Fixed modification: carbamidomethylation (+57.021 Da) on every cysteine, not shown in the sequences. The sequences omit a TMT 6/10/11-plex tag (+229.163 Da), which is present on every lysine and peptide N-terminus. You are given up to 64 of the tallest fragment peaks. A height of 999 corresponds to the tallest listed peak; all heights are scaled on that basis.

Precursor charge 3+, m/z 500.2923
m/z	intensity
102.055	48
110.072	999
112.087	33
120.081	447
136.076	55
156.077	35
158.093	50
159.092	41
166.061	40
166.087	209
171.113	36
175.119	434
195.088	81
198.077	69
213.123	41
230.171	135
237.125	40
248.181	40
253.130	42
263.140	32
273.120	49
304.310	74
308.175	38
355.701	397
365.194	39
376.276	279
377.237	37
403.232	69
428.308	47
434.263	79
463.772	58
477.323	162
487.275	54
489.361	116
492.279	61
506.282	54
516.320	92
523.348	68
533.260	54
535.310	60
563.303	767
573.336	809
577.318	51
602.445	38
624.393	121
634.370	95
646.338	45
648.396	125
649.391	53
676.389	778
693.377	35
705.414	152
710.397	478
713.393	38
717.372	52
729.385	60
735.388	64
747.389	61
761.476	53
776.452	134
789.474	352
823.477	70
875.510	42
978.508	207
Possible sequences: {"GFEIIHGLLDR": "very high, 99%"}
Monoisotopic mass: 1497.8507 Da; Intensity explained: 70%; Bond coverage: 8 of 10; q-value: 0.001; Order not shown by the fragments: G1-F2, L9-D10
Explained peaks: 175.119 y1, 403.232 y3, 516.320 y4, 573.336 y5, 710.397 y6, 355.701 y6++, 823.477 y7, 434.263 b2, 563.303 b3, 676.389 b4, 789.474 b5, 463.772 b6++, 492.279 b7++, 158.093 y1-NH3, 273.120 y2-NH3, 693.377 y6-NH3, 535.310 a3, 648.396 a4, 761.476 a5, 171.113 int GL, 195.088 int HG, 308.175 int IHG, 102.055 immonium E, 110.072 immonium H, 112.087 immonium R-NH3, 120.081 immonium F, 230.171 whole tag

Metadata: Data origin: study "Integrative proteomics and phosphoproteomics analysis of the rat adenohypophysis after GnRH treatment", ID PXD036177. Material from Rattus norvegicus was analysed. Experimental condition: material: adenohypophysis; multiplexed conditions: negative control and GnRH (gonadorelin) treated. Digest: trypsin. MS instrument: Q Exactive HF | fragmentation: HCD.